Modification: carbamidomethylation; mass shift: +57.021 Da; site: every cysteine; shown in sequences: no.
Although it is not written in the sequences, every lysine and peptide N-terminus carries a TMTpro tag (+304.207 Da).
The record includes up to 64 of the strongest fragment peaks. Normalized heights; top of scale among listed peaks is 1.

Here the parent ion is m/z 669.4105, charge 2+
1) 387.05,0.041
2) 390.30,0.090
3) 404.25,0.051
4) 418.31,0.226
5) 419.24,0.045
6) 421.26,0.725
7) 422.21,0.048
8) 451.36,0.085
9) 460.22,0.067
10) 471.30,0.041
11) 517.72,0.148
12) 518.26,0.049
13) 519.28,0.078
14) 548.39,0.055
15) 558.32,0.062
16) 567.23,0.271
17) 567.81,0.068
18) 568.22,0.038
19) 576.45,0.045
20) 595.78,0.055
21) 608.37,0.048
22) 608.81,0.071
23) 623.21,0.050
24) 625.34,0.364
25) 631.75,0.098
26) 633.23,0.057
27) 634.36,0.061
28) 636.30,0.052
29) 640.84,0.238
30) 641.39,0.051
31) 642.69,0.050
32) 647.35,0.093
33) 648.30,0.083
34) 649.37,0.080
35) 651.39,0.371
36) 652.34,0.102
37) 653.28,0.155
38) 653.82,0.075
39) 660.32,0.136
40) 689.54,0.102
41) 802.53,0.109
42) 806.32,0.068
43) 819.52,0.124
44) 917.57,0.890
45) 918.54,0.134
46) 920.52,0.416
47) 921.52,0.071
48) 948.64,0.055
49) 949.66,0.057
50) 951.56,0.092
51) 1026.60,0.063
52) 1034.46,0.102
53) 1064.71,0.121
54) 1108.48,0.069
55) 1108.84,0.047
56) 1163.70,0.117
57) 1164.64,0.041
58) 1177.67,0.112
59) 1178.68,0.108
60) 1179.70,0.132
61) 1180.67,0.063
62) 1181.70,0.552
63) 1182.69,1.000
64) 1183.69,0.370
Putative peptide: ITGFLDLVR
Match confidence: probable
Modifications: only the fixed ones | Chemical formula: C56[13C]7H105N13[15N]2O16 | Calculated monoisotopic mass: 1336.8039 Da | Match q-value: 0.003 | Source protein: diphosphomevalonate decarboxylase (KY5_0605c, A0A291Q278) | Protein's organism: Streptomyces formicae | Stretches of unproven order: F4-D6
Explained peaks: y(7) at 819.52 | y(8) at 920.52 | b(1) at 418.31 | b(2) at 519.28 | b(3) at 576.45 | b(6) at 951.56 | b(7) at 1064.71 | b(8) at 1163.70 | y(7)-NH3 at 802.53 | b(3)-H2O at 558.32 | a(1) at 390.30 | a(3) at 548.39 | parent-H2O++ at 660.32 | b(1) iso1 at 419.24 | y(8) iso1 at 921.52 | b(8) iso1 at 1164.64

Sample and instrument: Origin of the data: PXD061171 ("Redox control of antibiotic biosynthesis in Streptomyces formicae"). Sample organism: Streptomyces formicae. Protein cleavage by trypsin. Fragmentation by CID; spectra measured on Orbitrap Eclipse. Fragment masses are of low resolution, good to about 0.5 m/z.